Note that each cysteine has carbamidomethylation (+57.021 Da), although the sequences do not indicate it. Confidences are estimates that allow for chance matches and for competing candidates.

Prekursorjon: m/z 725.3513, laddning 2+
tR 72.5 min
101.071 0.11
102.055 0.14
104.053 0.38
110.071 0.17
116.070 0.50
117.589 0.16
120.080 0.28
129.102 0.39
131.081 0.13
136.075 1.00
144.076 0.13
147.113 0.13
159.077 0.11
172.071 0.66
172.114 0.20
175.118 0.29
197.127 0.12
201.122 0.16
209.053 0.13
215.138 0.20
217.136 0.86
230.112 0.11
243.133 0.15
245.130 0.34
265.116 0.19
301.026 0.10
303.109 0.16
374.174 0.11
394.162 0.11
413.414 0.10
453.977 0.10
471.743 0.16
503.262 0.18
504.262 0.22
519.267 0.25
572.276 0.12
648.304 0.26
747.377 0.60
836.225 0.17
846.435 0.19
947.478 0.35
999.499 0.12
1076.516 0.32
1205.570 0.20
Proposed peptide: MLEETVVEAICR
Confidence in the match: very strong
Close rivals: none in contention
Mods: only the fixed ones
Elemental formula: C60H104N16O21S2
Calculated monoisotopic mass: 1448.7003 Da
Share of listed intensity explained: 39%
Source protein: Putative Pytoene desaturase (NITMOv2_1425, A0A0K2GB88)
Species: Nitrospira moscoviensis
Order not fixed by the main ion series: M1-L2, A9-C11
Peak annotations: 175.118 y1 | 519.267 y4 | 648.304 y5 | 747.377 y6 | 846.435 y7 | 947.478 y8 | 1076.516 y9 | 1205.570 y10 | 245.130 b2 | 374.174 b3 | 217.136 a2 | 102.055 imm. E | 104.053 imm. M

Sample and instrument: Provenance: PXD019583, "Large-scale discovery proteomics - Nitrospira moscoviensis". The sample was obtained from Nitrospira moscoviensis. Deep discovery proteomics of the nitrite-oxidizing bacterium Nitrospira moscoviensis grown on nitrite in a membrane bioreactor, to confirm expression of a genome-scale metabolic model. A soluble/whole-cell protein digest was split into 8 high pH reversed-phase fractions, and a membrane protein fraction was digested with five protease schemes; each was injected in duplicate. Recorded for this sample: run type: fraction series; strain: M-1; genome: NZ_CP011801.1; material: cells; medium: NOB mineral salts medium with nitrite; setting: membrane bioreactor, steady state; extract: soluble protein fraction, high pH reversed-phase fractionated; fraction: high pH fraction 4. The peptides result from digestion with trypsin. The instrument used was Q Exactive.